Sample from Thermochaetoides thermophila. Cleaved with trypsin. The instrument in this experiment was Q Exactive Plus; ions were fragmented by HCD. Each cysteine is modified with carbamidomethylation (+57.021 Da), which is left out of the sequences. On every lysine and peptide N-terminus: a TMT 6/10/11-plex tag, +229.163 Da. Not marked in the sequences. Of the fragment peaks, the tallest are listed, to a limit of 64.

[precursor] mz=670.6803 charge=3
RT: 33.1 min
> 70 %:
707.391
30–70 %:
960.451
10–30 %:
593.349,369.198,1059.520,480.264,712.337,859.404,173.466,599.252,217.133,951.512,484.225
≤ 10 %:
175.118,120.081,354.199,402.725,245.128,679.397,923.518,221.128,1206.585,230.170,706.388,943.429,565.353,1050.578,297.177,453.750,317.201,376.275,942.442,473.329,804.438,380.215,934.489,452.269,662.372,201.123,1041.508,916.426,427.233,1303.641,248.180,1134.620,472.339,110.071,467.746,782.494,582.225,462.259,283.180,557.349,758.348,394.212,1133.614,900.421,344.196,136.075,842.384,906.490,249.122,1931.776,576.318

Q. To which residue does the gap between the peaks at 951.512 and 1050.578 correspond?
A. A gap of 99.066 fits valine (V), residue mass 99.068.

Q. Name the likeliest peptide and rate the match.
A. SYINPFVTFLDN(+0.98)GHR, very high, 99%

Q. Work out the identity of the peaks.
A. 110.07 [imm. H], 120.08 [imm. F], 136.08 [imm. Y], 175.12 [y1], 201.12 [int(VT)], 217.13 [int(PF-CO)], 221.13 [int(TF-CO)], 230.17 [whole tag], 245.13 [int(PF)], 249.12 [int(TF)], 317.20 [b1], 344.20 [int(PFV)], 369.20 [y3], 452.27 [a2], 480.26 [b2], 484.23 [y4], 565.35 [a3], 582.23 [y5-NH3], 593.35 [b3], 599.25 [y5], 679.40 [a4], 707.39 [b4], 712.34 [y6], 804.44 [b5], 842.38 [y7-NH3], 859.40 [y7], 923.52 [a6], 934.49 [b6-NH3], 942.44 [y8-H2O], 943.43 [y8-NH3], 951.51 [b6], 960.45 [y8], 1041.51 [y9-H2O], 1050.58 [b7], 1059.52 [y9], 1133.61 [b8-H2O], 1134.62 [b8-H2O isotope], 1206.59 [y10], 1303.64 [y11]

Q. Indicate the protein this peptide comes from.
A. Protein transport protein SEC24 (CTHT_0048450, G0SB06, Chaetomium thermophilum), residues 268 to 282.

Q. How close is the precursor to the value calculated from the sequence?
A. The calculated m/z equals 670.6809; accordingly, the error equals -0.9 ppm.

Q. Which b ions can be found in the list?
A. b1, b2, b3, b4, b5, b6 and b7.

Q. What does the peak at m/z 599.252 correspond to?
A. That peak, m/z 599.252, is y5: the last 5 residues (DNGHR), charge 1+.